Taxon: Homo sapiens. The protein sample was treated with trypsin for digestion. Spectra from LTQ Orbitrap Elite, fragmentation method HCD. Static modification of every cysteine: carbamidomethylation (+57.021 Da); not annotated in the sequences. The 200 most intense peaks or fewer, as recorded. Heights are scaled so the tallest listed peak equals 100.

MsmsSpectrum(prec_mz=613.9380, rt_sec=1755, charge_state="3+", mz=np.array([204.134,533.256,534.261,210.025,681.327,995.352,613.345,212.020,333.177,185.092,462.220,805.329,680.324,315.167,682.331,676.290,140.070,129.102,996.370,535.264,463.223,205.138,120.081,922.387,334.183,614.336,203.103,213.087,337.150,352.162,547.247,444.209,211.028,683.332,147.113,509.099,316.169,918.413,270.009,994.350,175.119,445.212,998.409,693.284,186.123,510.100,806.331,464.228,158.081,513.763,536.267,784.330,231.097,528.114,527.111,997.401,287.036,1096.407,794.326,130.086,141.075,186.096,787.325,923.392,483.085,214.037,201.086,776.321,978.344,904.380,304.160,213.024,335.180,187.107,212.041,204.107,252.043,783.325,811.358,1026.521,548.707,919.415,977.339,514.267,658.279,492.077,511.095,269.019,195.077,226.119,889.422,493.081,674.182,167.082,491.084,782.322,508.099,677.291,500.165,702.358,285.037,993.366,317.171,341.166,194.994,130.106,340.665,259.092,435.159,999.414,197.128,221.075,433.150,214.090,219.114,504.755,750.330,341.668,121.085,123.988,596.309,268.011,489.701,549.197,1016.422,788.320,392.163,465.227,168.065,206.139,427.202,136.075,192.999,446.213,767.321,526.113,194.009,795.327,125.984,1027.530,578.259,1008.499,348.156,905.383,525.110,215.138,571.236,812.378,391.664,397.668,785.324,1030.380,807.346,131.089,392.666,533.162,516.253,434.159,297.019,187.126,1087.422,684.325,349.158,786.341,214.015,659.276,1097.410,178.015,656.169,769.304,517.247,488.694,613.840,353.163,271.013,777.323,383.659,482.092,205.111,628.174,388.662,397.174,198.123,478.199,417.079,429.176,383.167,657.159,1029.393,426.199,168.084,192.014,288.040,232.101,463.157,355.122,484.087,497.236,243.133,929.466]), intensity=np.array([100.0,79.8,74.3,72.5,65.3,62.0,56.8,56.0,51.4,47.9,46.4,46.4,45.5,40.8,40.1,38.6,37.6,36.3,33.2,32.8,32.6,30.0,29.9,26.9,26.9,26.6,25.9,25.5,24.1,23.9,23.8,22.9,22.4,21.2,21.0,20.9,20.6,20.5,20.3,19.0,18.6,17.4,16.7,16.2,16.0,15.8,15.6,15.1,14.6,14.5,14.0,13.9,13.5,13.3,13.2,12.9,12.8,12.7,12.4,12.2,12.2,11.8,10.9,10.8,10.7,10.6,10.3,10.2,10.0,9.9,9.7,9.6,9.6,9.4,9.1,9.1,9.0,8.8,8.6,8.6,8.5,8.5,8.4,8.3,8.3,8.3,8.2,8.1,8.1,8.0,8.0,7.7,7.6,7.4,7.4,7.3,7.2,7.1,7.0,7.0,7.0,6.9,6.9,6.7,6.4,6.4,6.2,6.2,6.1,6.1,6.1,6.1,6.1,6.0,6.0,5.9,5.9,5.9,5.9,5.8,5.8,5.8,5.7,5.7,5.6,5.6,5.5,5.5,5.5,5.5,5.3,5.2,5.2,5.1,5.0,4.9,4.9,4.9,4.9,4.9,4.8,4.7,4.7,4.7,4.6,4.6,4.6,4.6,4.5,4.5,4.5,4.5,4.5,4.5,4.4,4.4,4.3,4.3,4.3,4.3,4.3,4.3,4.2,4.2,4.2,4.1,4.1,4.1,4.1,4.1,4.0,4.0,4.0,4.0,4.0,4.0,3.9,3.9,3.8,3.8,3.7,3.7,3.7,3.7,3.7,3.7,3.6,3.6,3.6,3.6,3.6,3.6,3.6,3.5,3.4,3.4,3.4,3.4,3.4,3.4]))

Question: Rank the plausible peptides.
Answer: DVHPEDTQLEENEER, probability 99%

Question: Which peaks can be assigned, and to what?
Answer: 175.119 is y(1), 187.107 is a(2), 304.160 is y(2), 352.162 is b(3), 353.163 is b(3)+i, 388.662 is b(7)-18^2, 397.668 is b(7)^2, 547.247 is y(4), 578.259 is b(5), 658.279 is y(5)-18, 676.290 is y(5), 677.291 is y(5)+i, 693.284 is b(6), 776.321 is b(7)-18, 777.323 is b(7)-18+i, 787.325 is y(6)-18, 794.326 is b(7), 795.327 is b(7)+i, 805.329 is y(6), 806.331 is y(6)+i, 904.380 is b(8)-18, 905.383 is b(8)-18+i, 918.413 is y(7), 919.415 is y(7)+i, 922.387 is b(8), 923.392 is b(8)+i

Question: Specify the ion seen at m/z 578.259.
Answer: m/z 578.259 is b(5): the first 5 residues (DVHPE), charge 1+.

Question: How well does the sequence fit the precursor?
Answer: By calculation the m/z is 613.9379, which means an error of +0.2 ppm.

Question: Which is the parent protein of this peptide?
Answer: Beta-parvin (PARVB, Q9HBI1), residues 59 to 73.

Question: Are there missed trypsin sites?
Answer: Missed cleavages: none.